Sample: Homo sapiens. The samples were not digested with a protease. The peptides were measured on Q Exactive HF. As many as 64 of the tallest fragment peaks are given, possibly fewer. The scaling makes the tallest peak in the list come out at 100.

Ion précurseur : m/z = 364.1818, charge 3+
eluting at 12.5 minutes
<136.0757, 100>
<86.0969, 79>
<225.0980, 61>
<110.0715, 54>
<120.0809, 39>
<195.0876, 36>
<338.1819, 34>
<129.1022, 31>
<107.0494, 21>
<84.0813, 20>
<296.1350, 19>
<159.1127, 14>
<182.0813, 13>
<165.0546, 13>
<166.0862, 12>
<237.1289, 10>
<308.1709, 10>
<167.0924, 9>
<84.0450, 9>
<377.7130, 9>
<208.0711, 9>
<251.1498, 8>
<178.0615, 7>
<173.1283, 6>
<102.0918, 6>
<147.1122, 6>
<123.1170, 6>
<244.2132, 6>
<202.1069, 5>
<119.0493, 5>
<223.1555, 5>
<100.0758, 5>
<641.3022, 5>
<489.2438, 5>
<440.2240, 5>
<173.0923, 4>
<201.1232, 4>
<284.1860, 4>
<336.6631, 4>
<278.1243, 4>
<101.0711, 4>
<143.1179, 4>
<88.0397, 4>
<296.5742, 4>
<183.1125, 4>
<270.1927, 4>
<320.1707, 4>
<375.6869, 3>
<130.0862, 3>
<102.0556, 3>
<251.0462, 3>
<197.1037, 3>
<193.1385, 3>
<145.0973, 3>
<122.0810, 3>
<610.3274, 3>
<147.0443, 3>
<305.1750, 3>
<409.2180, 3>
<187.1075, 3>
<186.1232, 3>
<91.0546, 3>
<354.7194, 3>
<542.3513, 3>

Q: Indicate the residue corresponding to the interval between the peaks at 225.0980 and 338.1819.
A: The gap amounts to 113.0839; the matching residue is leucine or isoleucine (L/I) at residue mass 113.0841.

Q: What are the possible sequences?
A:
#1 SHIYTGHIY, 98%

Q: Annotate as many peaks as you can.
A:
immonium L/I: 86.0969
immonium H: 110.0715
immonium Y: 136.0757
internal GH-CO: 167.0924
y1: 182.0813
internal GH: 195.0876
a2: 197.1037
internal HI-CO: 223.1555
b2: 225.0980
internal HI: 251.1498
internal TGH-H2O: 278.1243
internal TGH: 296.1350
internal GHI: 308.1709
b3-H2O: 320.1707
b3: 338.1819
internal TGHI: 409.2180
y4: 489.2438
b6-H2O: 641.3022

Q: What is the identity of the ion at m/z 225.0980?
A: The peak at m/z 225.0980 is the ion b2, which here means the first 2 residues (SH), charge 1+.

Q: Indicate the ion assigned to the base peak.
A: Ion: immonium Y. m/z: 136.0757. Corresponds to the immonium ion of tyrosine.

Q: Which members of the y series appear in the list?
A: y1 and y4.